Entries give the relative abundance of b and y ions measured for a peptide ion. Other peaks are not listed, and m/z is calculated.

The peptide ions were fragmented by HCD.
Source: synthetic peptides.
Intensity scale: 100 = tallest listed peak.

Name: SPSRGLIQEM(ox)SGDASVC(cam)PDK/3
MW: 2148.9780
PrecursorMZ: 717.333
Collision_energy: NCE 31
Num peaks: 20
147.113 31 y_1+
185.092 13 b_2+
262.140 14 y_2+
356.211 6 b_7++
359.193 89 y_3+
420.240 20 b_8++
428.225 9 b_4+
484.762 25 b_9++
519.223 52 y_4+
598.331 44 b_6+
618.292 16 y_5+
705.324 40 y_6+
711.415 100 b_7+
776.361 35 y_7+
839.473 49 b_8+
891.388 23 y_8+
948.409 34 y_9+
968.516 32 b_9+
1035.441 52 y_10+
1182.477 9 y_11+

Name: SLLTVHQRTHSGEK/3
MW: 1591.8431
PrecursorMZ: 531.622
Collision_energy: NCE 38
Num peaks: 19
147.113 31 y_1+
201.123 75 b_2+
276.155 9 y_2+
314.207 6 b_3+
333.177 21 y_3+
407.712 4 y_7++
420.209 31 y_4+
471.741 11 y_8++
540.271 79 y_9++
557.268 6 y_5+
589.805 42 y_10++
640.329 88 y_11++
658.315 10 y_6+
696.871 100 y_12++
753.413 3 y_13++
814.417 15 y_7+
942.475 26 y_8+
1079.534 25 y_9+
1178.603 5 y_10+

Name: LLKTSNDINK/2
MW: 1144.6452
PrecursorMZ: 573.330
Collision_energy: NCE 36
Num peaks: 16
147.113 21 y_1+
227.175 13 b_2+
261.156 52 y_2+
355.270 3 b_3+
374.240 19 y_3+
456.318 8 b_4+
460.246 36 y_8++
489.267 7 y_4+
516.788 8 y_9++
603.310 10 y_5+
690.342 37 y_6+
772.420 15 b_7+
791.389 100 y_7+
919.484 65 y_8+
999.547 1 b_9+
1032.568 8 y_9+

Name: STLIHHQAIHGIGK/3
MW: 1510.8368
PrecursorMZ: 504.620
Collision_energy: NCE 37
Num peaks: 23
147.113 48 y_1+
189.087 65 b_2+
204.134 100 y_2+
256.153 16 y_5++
302.171 14 b_3+
317.218 25 y_3+
374.240 92 y_4+
409.219 13 b_7++
444.738 15 b_8++
480.772 77 y_9++
511.299 88 y_5+
549.302 86 y_10++
552.314 15 b_5+
598.320 7 b_11++
605.844 20 y_11++
624.383 16 y_6+
662.386 29 y_12++
689.373 8 b_6+
695.420 45 y_7+
823.478 37 y_8+
888.469 12 b_8+
960.537 72 y_9+
1001.553 11 b_9+

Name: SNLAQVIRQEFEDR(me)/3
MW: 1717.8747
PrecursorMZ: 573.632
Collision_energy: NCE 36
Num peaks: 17
189.135 30 y_1+
202.082 65 b_2+
304.162 21 y_2+
315.166 13 b_3+
386.203 2 b_4+
433.204 3 y_3+
497.241 11 y_7++
553.783 19 y_8++
580.273 8 y_4+
603.317 28 y_9++
667.347 69 y_10++
702.865 100 y_11++
708.367 1 b_12++
709.315 3 y_5+
759.407 52 y_12++
816.429 3 y_13++
837.374 7 y_6+

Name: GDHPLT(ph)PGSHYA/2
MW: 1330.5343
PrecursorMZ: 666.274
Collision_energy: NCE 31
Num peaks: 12
253.118 17 y_2+
310.115 100 b_3+
390.177 20 y_3+
407.167 7 b_4+
511.721 8 y_9++
520.251 13 b_5+
534.231 5 y_5+
540.219 16 b_10++
580.250 9 y_10++
621.751 8 b_11++
631.283 86 y_6+
1022.434 26 y_9+

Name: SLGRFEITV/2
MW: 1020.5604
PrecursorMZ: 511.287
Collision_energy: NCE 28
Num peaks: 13
118.086 22 y_1+
201.123 16 b_2+
219.134 63 y_2+
332.218 1 y_3+
345.682 5 b_6++
402.224 3 b_7++
414.246 4 b_4+
452.748 17 b_8++
561.314 2 b_5+
690.357 64 b_6+
803.441 100 b_7+
821.452 32 y_7+
904.489 36 b_8+

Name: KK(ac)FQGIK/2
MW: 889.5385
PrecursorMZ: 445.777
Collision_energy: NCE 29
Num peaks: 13
147.113 49 y_1+
260.197 5 y_2+
287.671 1 b_4++
299.208 10 b_2+
316.182 3 b_5++
317.218 16 y_3+
445.277 100 y_4+
446.276 65 b_3+
574.335 5 b_4+
592.345 25 y_5+
631.356 17 b_5+
744.440 13 b_6+
762.451 32 y_6+

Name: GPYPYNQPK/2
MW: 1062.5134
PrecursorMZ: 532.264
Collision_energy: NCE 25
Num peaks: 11
155.081 36 b_2+
244.166 4 y_2+
318.145 25 b_3+
373.695 12 y_6++
455.227 15 y_7++
486.267 2 y_4+
503.753 3 y_8++
649.330 5 y_5+
746.383 100 y_6+
820.362 1 b_7+
909.446 16 y_7+

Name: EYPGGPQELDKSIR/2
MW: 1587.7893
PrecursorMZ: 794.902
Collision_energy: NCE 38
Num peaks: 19
175.119 35 y_1+
288.203 10 y_2+
293.113 10 b_2+
375.235 19 y_3+
494.775 3 y_8++
503.330 82 y_4+
543.301 41 y_9++
571.812 41 y_10++
600.323 38 y_11++
618.357 33 y_5+
648.849 100 y_12++
730.381 4 y_13++
731.441 44 y_6+
860.484 50 y_7+
988.542 18 y_8+
1085.595 35 y_9+
1142.616 21 y_10+
1199.638 50 y_11+
1296.691 40 y_12+